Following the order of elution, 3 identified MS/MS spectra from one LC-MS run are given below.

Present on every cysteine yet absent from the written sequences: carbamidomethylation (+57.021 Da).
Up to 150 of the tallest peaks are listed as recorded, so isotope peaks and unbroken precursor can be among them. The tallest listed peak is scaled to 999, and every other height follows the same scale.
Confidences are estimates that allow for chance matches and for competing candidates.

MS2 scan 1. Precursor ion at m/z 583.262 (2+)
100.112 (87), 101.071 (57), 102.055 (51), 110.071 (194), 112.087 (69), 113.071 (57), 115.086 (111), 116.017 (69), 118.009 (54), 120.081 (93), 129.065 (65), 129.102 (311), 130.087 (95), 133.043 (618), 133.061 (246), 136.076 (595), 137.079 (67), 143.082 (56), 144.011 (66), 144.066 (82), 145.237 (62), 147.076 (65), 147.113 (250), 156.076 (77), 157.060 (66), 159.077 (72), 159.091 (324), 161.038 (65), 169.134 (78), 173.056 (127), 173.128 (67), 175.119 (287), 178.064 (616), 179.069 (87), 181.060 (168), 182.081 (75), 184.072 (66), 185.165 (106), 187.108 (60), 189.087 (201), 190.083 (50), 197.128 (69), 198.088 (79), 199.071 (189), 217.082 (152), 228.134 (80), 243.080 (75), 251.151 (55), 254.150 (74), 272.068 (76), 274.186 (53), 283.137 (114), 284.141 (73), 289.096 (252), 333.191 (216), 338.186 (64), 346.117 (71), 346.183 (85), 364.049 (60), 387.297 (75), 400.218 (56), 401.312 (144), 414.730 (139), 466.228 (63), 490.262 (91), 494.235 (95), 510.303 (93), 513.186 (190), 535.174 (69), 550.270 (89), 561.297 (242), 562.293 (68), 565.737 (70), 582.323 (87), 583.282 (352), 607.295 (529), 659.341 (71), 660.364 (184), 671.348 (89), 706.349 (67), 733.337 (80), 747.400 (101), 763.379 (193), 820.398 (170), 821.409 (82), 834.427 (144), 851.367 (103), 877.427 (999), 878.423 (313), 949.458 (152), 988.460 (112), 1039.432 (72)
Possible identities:
- CQGGGVGGFGGGR (very high)
Elemental formula: C46H72N18O16S | Calculated mass: 1164.5094 Da | Share of listed intensity explained: 31% | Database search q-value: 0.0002 | Taxon: Homo sapiens
Peak assignments: 101.071 [Imm-Q], 112.087 [Imm-R-NH3], 120.081 [Imm-F], 133.043 [a1], 175.119 [y1], 272.068 [b2-NH3], 289.096 [b2], 346.117 [b3], 346.183 [y4], 550.270 [y6], 607.295 [y7], 706.349 [y8], 763.379 [y9], 820.398 [y10], 877.427 [y11], 878.423 [y11 13C], 988.460 [y12-NH3]

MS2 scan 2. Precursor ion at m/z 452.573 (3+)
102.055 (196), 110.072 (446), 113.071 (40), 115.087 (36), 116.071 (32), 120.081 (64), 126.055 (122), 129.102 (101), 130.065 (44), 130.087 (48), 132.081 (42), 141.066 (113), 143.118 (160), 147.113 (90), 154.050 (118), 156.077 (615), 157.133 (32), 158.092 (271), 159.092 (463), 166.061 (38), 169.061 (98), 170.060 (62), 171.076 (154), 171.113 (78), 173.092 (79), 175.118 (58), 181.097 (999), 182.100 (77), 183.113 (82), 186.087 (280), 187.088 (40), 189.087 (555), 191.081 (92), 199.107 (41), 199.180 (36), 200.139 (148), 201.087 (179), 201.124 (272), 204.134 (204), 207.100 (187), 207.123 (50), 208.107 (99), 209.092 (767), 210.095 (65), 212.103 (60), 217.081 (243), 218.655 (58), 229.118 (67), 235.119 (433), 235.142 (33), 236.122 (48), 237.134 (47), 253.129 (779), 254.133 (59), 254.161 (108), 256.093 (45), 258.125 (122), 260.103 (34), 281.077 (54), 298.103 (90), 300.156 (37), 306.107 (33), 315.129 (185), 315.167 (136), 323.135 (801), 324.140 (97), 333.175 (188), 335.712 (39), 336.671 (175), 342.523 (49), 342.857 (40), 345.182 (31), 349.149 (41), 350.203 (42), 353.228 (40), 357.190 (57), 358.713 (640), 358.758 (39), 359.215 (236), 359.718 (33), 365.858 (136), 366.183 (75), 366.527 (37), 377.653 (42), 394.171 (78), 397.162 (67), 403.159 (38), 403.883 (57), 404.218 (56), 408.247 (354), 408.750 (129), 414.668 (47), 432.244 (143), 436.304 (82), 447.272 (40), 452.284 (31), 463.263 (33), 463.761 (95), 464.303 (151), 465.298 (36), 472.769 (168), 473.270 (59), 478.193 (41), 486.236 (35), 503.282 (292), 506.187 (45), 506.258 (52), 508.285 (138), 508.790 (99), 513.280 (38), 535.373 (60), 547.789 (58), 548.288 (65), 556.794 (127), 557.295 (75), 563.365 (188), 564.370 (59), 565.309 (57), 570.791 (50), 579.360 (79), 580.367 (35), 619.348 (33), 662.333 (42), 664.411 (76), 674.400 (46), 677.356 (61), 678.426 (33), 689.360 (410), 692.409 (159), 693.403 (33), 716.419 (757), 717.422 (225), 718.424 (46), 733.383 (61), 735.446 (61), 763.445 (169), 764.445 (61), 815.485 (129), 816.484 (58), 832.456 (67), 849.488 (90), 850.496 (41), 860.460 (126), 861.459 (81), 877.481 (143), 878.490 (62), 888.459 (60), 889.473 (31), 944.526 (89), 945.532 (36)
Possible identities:
- EPNAEVPRPIPH (very high)
Elemental formula: C60H94N18O18 | Calculated mass: 1354.6993 Da | Share of listed intensity explained: 42% | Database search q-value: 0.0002 | Taxon: Homo sapiens
Peak assignments: 102.055 [a1], 110.072 [Imm-H], 156.077 [y1], 199.107 [a2], 209.092 [b2-H2O], 210.095 [b2-H2O 13C], 235.119 [y2-H2O], 236.122 [y2-H2O 13C], 253.129 [y2], 254.133 [y2 13C], 300.156 [internal-AEV], 315.129 [internal-NAE], 323.135 [b3-H2O], 324.140 [b3-H2O 13C], 350.203 [y6-NH3 2+], 353.228 [internal-VPR], 358.713 [y6 2+], 359.215 [y6 2+ 13C], 359.718 [y6 2+ 13C2], 394.171 [b4-H2O], 408.247 [y7 2+], 408.750 [y7 2+ 13C], 463.263 [y4], 463.761 [y8-H2O 2+], 472.769 [y8 2+], 473.270 [y8 2+ 13C], 508.285 [y9 2+], 508.790 [y9 2+ 13C], 556.794 [y10-NH3 2+], 557.295 [y10-NH3 2+ 13C], 565.309 [y10 2+], 716.419 [y6], 717.422 [y6 13C], 718.424 [y6 13C2], 815.485 [y7], 816.484 [y7 13C], 944.526 [y8], 945.532 [y8 13C]

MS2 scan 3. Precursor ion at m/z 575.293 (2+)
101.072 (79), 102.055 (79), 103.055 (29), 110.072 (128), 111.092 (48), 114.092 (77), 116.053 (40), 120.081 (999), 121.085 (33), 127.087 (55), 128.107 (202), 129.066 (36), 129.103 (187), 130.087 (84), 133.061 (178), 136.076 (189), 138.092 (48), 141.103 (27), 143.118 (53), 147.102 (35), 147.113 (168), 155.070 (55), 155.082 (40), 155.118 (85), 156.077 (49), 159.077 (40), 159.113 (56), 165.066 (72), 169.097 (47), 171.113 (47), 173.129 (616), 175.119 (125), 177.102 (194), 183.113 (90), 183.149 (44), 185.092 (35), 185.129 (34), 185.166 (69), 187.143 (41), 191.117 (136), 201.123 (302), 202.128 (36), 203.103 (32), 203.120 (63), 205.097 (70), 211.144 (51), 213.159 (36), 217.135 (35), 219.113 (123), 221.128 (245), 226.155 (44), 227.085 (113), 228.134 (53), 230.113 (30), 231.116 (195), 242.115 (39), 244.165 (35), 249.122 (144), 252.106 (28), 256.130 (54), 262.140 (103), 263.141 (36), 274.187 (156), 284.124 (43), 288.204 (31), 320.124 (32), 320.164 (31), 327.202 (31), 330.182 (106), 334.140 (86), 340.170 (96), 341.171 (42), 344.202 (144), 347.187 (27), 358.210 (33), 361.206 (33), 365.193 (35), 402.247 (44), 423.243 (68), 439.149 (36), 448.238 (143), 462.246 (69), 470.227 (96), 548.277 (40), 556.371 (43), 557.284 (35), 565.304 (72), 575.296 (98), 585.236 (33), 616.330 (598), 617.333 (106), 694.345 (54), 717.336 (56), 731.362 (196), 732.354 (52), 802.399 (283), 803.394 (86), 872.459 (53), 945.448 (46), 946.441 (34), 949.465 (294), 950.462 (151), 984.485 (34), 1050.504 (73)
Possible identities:
- VTFADPASVDK (very high)
Elemental formula: C51H80N12O18 | Calculated mass: 1148.5714 Da | Share of listed intensity explained: 56% | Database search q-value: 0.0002 | Taxon: Homo sapiens
Peak assignments: 120.081 [Imm-F], 121.085 [Imm-F 13C], 129.103 [y1-H2O], 130.087 [y1-NH3], 141.103 [internal-PA-CO], 147.113 [y1], 159.077 [internal-AS], 169.097 [internal-PA], 173.129 [a2], 183.113 [b2-H2O], 191.117 [internal-FA-CO], 201.123 [b2], 202.128 [b2 13C], 219.113 [internal-FA], 221.128 [internal-TF-CO], 249.122 [internal-TF], 256.130 [internal-PAS], 262.140 [y2], 263.141 [y2 13C], 284.124 [internal-ADP], 330.182 [b3-H2O], 334.140 [internal-FAD], 361.206 [y3], 448.238 [y4], 470.227 [internal-PASVD], 575.296 [precursor 2+], 616.330 [y6], 617.333 [y6 13C], 731.362 [y7], 802.399 [y8], 949.465 [y9], 950.462 [y9 13C], 1050.504 [y10]

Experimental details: The sample is from Homo sapiens. Peptides were generated by digestion with trypsin. MS/MS on Q Exactive HF, fragmentation by HCD.